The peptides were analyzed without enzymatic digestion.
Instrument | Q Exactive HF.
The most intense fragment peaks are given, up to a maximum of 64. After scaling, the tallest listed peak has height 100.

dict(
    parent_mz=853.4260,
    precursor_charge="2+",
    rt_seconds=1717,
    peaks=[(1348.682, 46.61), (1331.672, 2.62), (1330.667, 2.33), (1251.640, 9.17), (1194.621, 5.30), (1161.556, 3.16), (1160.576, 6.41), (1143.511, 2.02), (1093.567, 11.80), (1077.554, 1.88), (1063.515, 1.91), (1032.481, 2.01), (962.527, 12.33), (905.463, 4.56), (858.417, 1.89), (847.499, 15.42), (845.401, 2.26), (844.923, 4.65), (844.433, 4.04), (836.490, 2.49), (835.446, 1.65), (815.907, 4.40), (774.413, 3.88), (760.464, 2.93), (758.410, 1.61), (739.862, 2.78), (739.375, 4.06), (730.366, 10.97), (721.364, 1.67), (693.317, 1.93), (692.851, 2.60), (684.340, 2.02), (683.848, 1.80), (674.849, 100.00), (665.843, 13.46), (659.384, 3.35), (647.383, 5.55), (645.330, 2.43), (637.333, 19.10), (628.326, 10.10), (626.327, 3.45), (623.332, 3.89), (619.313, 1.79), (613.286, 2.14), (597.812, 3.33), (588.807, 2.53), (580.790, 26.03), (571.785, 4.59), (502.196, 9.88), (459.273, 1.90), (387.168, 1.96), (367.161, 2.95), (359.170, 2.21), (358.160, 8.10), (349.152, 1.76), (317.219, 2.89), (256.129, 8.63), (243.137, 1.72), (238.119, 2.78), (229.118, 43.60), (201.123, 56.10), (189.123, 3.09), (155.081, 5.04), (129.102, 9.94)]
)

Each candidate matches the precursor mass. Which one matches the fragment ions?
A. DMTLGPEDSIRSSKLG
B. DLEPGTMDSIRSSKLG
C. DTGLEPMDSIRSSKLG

(B)

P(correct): 99%
Identified fragments: 155.081 = internal PG; 189.123 = y2+; 201.123 = a2+; 229.118 = b2+; 238.119 = internal PGT-H2O; 256.129 = internal PGT; 317.219 = y3+; 358.160 = b3+; 387.168 = internal PGTM; 502.196 = internal PGTMD; 588.807 = y11-H2O++; 597.812 = y11++; 613.286 = b6+; 626.327 = y12++; 647.383 = y6+; 665.843 = y13-H2O++; 674.849 = y13++; 730.366 = y14-H2O++; 739.375 = y14++; 760.464 = y7+; 815.907 = b15++; 844.923 = prec-NH3++; 847.499 = y8+; 962.527 = y9+; 1093.567 = y10+; 1194.621 = y11+; 1251.640 = y12+; 1330.667 = y13-H2O+; 1331.672 = y13-NH3+; 1348.682 = y13+